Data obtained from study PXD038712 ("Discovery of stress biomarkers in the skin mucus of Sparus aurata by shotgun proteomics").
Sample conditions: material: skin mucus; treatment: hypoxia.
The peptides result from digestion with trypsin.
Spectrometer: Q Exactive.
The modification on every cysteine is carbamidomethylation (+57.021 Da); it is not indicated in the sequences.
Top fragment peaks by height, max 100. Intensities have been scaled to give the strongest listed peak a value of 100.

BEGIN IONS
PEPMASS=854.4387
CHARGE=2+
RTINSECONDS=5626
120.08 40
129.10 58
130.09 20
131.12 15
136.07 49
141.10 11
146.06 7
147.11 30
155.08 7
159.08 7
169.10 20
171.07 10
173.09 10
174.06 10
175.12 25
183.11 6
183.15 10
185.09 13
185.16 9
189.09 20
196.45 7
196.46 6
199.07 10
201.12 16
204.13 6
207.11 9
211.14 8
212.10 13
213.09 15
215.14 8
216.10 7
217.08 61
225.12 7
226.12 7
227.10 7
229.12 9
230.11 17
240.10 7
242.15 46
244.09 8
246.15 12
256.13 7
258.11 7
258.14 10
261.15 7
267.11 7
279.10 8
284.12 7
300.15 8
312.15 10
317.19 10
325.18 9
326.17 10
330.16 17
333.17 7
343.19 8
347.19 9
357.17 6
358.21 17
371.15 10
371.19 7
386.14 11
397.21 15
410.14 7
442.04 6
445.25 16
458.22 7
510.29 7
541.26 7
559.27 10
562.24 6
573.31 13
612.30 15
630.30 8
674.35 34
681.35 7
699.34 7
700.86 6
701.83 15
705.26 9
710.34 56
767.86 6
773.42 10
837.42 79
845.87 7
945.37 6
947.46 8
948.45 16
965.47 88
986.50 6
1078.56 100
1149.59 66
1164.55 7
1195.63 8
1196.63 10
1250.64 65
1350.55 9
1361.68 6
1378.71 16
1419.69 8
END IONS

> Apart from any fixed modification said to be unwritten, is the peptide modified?
No modification to report.

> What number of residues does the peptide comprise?
Residues: 15.

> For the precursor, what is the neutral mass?
A neutral mass of 1706.863 Da follows from (m/z − 1.00728) × 2.

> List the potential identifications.
SELQTALQYTQQAAR
P(correct): 0.99
Other possibilities: n/a

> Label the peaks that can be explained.
* 136.07 = imm. Y
* 155.08 = int. TA-H2O
* 173.09 = int. TA
* 175.12 = y1
* 189.09 = a2
* 199.07 = b2-H2O
* 212.10 = int. QT-H2O
* 217.08 = b2
* 230.11 = int. QT
* 242.15 = int. LQ
* 246.15 = y2
* 312.15 = b3-H2O
* 317.19 = y3
* 325.18 = int. LQT-H2O
* 330.16 = b3
* 343.19 = int. LQT
* 371.19 = int. ELQ
* 445.25 = y4
* 458.22 = b4
* 541.26 = b5-H2O
* 559.27 = b5
* 573.31 = y5
* 612.30 = b6-H2O
* 630.30 = b6
* 674.35 = y6
* 837.42 = y7
* 947.46 = y8-H2O
* 948.45 = y8-NH3
* 965.47 = y8
* 1078.56 = y9
* 1149.59 = y10
* 1250.64 = y11
* 1361.68 = y12-NH3
* 1378.71 = y12

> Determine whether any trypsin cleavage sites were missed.
No site was missed.

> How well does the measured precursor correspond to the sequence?
m/z calculated: 854.4367. Resulting error: +2.4 ppm.

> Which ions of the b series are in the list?
b2, b3, b4, b5 and b6.

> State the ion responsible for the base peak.
The ion at m/z 1078.56 is y9, corresponding to the last 9 residues (LQYTQQAAR), charge 1+.